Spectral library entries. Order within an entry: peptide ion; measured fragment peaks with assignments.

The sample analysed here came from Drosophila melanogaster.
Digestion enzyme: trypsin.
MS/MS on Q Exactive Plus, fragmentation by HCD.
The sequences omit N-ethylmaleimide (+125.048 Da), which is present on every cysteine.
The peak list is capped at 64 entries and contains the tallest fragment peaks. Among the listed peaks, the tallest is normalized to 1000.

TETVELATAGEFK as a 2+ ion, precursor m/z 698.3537
97.17:171
101.07:60
102.06:61 [Imm-E]
110.07:81
120.08:104 [Imm-F]
129.10:212 [y1-H2O]
130.09:70 [y1-NH3]
136.08:78
147.11:126 [y1]
168.07:78
173.13:1000
175.12:138
183.11:53
185.09:55
186.12:236
187.14:234
197.13:62
200.14:70
201.12:659
203.10:438 [a2]
213.09:57 [b2-H2O]
214.12:82
215.14:204
217.14:55
224.05:52
231.10:542 [b2]
245.13:54
276.17:160
284.16:374
294.18:142 [y2]
302.17:332
314.13:251 [b3-H2O]
315.17:61
332.15:230 [b3]
346.18:113
369.25:61
385.21:59
397.24:298
413.20:157 [b4-H2O]
415.25:154
480.25:148 [y4]
492.24:52
528.29:127
542.25:68 [b5-H2O]
546.30:60
549.26:478
551.28:122 [y5]
560.26:52 [b5]
652.33:219 [y6]
655.33:58 [b6-H2O]
664.29:331
689.35:65 [parent-H2O(2+)]
723.37:364 [y7]
725.86:100
735.33:774
836.45:357 [y8]
848.41:674
947.49:83 [y9-H2O]
965.49:562 [y9]
979.45:640
1064.56:212 [y10]
1092.54:190
1165.61:336 [y11]
1193.58:372
How sure: near certain, 99%

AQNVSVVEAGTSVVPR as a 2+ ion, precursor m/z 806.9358
120.08:56
129.10:352
130.09:51
136.08:82
147.11:116
159.09:106
173.13:63
175.12:194 [y1]
183.08:76 [b2-NH3]
186.12:161 [internal NV-CO]
200.10:452 [b2]
214.12:141 [internal NV]
215.14:82
243.11:58 [internal QN]
246.16:108
272.17:322 [y2]
283.14:57
297.12:58 [b3-NH3]
314.15:453 [b3]
368.19:80
371.24:135 [y3]
382.21:87
385.22:189 [a4]
413.21:214 [b4]
424.29:65
426.18:84
442.30:125
465.21:68
470.30:50
482.24:119 [b5-H2O]
500.25:62 [b5]
527.22:47
542.81:193
557.34:88 [y5]
581.31:166 [b6-H2O]
582.29:69 [b6-NH3]
599.32:72 [b6]
619.32:105
658.39:50 [y6]
698.39:50 [b7]
715.41:341 [y7]
765.35:48
770.70:49
771.36:59
775.37:49
777.04:54
784.40:76
786.45:344 [y8]
797.41:70
797.88:196
802.43:55
826.35:64
828.42:48
850.44:51
858.52:49
915.49:516 [y9]
963.52:55
1014.56:738 [y10]
1018.46:57
1084.61:276
1113.62:287 [y11]
1200.66:1000 [y12]
1299.73:108 [y13]
1413.77:132 [y14]
How sure: near certain, 99%

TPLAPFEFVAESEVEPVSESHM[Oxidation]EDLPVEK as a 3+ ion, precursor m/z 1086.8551
258.15:86 [y2-H2O]
276.16:74 [y2]
282.18:193 [internal PLA]
294.18:170 [b3-H2O]
312.19:500 [b3]
326.17:79 [internal VEP]
355.23:140 [a4]
365.22:195 [b4-H2O]
374.17:132 [internal PFE]
383.23:1000 [b4]
472.28:581 [y4]
521.24:152 [internal PFEF]
585.36:315 [y5]
599.30:98
620.31:74 [internal PFEFV]
691.34:97 [internal PFEFVA]
756.39:111 [b7]
774.88:69 [y14-CH4SO(2+)]
806.88:279 [y14(2+)]
820.39:68
871.41:80 [y15(2+)]
903.46:77 [b8]
944.77:78
959.45:189 [y8-NH3]
983.46:100
1002.53:87 [b9]
1028.98:116 [y18(2+)]
1045.97:84
1053.50:152
1059.50:102
1065.51:72 [parent-CH4SO(3+)]
1065.86:218 [parent-CH4SO(3+) 13C]
1074.50:118
1078.02:85
1079.01:88
1080.85:78 [parent-H2O(3+)]
1082.01:88
1093.50:102 [y19(2+)]
1129.01:240 [y20(2+)]
1135.53:100
1141.49:82
1142.51:124
1178.55:158 [y21(2+)]
1200.56:109 [y10]
1202.61:82 [b11]
1252.08:137 [y22(2+)]
1258.07:75
1258.56:151
1264.58:85
1265.59:92
1316.61:67 [y23(2+)]
1337.60:128 [b24(2+)]
1365.63:79
1406.67:240 [y25-CH4SO(2+)]
1416.64:127 [y12]
1429.66:71 [y25-H2O(2+)]
1438.66:770 [y25(2+)]
1474.18:98 [y26(2+)]
1530.73:78 [y27(2+)]
1548.76:140 [y14-CH4SO]
1612.76:334 [y14]
1646.80:85 [b15]
1741.80:128 [y15]
2821.34:70
How sure: near certain, 99%